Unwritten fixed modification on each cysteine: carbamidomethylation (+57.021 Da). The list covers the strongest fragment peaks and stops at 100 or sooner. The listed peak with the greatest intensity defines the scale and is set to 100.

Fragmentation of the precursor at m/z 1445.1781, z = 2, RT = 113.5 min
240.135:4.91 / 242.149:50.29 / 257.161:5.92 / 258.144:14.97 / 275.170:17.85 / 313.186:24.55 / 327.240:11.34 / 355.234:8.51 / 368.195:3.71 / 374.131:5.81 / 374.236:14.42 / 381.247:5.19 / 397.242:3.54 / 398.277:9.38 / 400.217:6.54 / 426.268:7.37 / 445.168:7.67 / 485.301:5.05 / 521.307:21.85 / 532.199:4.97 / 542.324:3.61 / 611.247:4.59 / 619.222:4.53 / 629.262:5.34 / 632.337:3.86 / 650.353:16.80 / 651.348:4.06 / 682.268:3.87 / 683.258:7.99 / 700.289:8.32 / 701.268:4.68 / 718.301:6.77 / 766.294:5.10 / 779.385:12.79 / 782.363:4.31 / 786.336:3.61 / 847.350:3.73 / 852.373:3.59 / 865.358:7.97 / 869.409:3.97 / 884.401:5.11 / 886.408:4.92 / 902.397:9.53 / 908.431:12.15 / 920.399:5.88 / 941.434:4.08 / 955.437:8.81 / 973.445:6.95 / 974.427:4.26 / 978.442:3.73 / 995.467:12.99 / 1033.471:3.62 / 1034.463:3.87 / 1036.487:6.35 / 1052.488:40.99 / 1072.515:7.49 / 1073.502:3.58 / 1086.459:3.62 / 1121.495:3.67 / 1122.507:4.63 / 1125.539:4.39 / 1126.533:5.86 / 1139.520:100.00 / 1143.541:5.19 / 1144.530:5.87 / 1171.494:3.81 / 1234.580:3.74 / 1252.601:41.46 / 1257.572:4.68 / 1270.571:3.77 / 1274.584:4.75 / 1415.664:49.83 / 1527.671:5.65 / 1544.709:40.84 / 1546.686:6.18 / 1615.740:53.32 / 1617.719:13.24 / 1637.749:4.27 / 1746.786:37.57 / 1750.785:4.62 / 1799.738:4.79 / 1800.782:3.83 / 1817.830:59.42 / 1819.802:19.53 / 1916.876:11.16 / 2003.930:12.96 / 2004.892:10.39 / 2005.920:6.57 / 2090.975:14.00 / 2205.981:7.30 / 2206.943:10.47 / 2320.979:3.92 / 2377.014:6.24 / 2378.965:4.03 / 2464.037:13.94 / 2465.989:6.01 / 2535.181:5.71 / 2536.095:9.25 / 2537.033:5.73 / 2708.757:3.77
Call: GIAIASGNDSSVAMAEYISGSEEEFVQK
Conf.: 0.99
Competing matches: none in contention
Modified residues: none
Calculated mass: 2888.3386 Da
Mass error: +1.1 ppm
Fragment matches:
- b3, 242.15
- y2-H2O, 257.16
- y2-NH3, 258.14
- y2, 275.17
- a4, 327.24
- b4, 355.23
- int(SGND), 374.13
- y3, 374.24
- a5, 398.28
- b5, 426.27
- y4, 521.31
- y5-H2O, 632.34
- y5, 650.35
- y6, 779.39
- b9-NH3, 782.36
- b10-NH3, 869.41
- y7, 908.43
- b11-H2O, 955.44
- b11, 973.45
- y8-NH3, 978.44
- y8, 995.47
- y9-H2O, 1034.46
- y9, 1052.49
- b12, 1072.52
- y10-H2O, 1121.50
- y10-NH3, 1122.51
- b13-H2O, 1125.54
- b13-NH3, 1126.53
- y10, 1139.52
- b13, 1143.54
- y11-H2O, 1234.58
- y11, 1252.60
- b14-NH3, 1257.57
- b14, 1274.58
- y12, 1415.66
- y13-NH3, 1527.67
- y13, 1544.71
- y14, 1615.74
- b17, 1637.75
- y15, 1746.79
- y16-NH3, 1800.78
- y16, 1817.83
- y17, 1916.88
- y18, 2003.93
- y19, 2090.98
- y20, 2205.98
- y22, 2377.01
- y23, 2464.04

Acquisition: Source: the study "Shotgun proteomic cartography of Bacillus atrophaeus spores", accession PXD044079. Species of origin: Bacillus atrophaeus ATCC 9372. Conditions of this sample: strain: ATCC 9372; material: spores; extract: SDS-PAGE single band, trypsin digest. Proteolysis: trypsin. Data were collected on Q Exactive HF.